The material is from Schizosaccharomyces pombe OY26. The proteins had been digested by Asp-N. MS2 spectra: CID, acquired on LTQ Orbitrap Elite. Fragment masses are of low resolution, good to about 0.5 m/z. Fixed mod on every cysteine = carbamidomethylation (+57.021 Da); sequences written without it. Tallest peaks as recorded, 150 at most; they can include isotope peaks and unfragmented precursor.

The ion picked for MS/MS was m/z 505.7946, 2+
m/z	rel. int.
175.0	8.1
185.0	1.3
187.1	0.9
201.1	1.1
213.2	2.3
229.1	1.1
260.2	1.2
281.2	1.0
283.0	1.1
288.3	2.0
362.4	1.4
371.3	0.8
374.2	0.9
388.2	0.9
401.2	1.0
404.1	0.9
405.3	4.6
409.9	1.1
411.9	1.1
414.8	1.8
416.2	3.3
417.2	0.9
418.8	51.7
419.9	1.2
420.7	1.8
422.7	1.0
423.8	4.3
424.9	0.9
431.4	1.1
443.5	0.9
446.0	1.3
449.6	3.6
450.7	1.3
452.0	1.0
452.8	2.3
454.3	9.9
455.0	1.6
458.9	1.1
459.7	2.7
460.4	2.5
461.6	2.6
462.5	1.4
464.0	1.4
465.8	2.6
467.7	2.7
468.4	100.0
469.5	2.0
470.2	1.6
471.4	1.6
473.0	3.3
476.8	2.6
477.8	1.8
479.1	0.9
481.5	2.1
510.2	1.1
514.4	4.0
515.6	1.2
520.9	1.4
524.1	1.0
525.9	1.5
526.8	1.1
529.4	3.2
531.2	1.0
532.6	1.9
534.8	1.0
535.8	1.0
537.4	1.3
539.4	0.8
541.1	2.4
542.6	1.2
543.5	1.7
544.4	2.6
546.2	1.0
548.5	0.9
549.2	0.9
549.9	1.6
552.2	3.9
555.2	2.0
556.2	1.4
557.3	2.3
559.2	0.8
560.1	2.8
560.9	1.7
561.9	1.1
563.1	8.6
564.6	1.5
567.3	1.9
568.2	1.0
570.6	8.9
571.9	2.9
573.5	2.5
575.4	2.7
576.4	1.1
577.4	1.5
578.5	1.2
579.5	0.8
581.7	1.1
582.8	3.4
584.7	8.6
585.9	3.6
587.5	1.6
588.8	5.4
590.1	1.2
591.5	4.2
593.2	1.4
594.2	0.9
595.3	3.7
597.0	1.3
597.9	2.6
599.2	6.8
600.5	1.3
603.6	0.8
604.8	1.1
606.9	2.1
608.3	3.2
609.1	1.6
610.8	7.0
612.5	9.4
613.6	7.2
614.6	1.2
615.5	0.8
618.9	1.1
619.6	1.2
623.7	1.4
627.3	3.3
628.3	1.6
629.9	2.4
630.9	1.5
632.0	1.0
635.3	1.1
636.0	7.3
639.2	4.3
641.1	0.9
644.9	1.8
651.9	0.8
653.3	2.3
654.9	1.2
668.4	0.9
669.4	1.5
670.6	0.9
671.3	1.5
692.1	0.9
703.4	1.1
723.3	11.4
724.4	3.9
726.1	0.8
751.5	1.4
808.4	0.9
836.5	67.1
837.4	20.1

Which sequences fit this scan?
CVRPPIIVG
Confidence: 0.99

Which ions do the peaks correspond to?
175.0 y2 | 416.2 b3 | 417.2 b3 isotope | 418.8 b7++ | 468.4 b8++ | 595.3 y6 | 723.3 b6 | 724.4 b6 isotope | 836.5 b7 | 837.4 b7 isotope

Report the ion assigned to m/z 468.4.
The ion b8++ accounts for m/z 468.4: the first 8 residues (CVRPPIIV), charge 2+.